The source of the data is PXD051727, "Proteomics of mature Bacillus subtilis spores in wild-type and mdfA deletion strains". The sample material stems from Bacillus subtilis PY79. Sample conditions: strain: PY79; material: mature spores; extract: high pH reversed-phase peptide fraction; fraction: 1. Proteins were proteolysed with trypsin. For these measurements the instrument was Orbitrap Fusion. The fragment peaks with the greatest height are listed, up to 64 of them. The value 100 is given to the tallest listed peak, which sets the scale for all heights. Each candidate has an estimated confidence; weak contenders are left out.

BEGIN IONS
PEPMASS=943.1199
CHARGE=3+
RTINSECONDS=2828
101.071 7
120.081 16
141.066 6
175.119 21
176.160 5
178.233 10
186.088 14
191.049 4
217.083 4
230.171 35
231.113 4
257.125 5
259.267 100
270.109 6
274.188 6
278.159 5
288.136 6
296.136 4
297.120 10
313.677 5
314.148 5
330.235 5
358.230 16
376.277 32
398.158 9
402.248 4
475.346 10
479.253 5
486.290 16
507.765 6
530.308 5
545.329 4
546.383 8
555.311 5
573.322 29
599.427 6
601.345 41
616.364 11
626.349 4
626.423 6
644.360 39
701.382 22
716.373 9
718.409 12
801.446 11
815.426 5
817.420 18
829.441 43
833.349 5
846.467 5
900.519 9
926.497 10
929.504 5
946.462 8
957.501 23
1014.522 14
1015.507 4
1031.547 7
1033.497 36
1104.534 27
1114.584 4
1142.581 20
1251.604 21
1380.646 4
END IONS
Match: (+229.16)-QQSAGQQGQFGTEFASETDAQQVR (confidence 0.99)
PTMs: a TMT 6/10/11-plex tag on the N-terminus | Chemical formula: C115[13C]4H184N35[15N]O44 | Monoisotopic mass: 2826.3372 Da | Mass error: +0.2 ppm | Matched intensity: 65% | Cleavages seen: 21 of 23 | Taxon: Bacillus subtilis | Termini: one end was not made by the enzyme
Ion assignments: 175.119 [y1] | 274.188 [y2] | 402.248 [y3] | 530.308 [y4] | 601.345 [y5] | 716.373 [y6] | 817.420 [y7] | 946.462 [y8] | 1033.497 [y9] | 1104.534 [y10] | 1251.604 [y11] | 1380.646 [y12] | 358.230 [b1] | 486.290 [b2] | 573.322 [b3] | 644.360 [b4] | 701.382 [b5] | 829.441 [b6] | 957.501 [b7] | 1014.522 [b8] | 1142.581 [b9] | 555.311 [b3-H2O] | 626.349 [b4-H2O] | 330.235 [a1] | 545.329 [a3] | 616.364 [a4] | 801.446 [a6] | 929.504 [a7] | 1114.584 [a9] | 186.088 [internal-GQ] | 217.083 [internal-SE] | 257.125 [internal-QQ] | 314.148 [internal-GQQ] | 101.071 [immonium Q] | 120.081 [immonium F] | 230.171 [cleaved tag]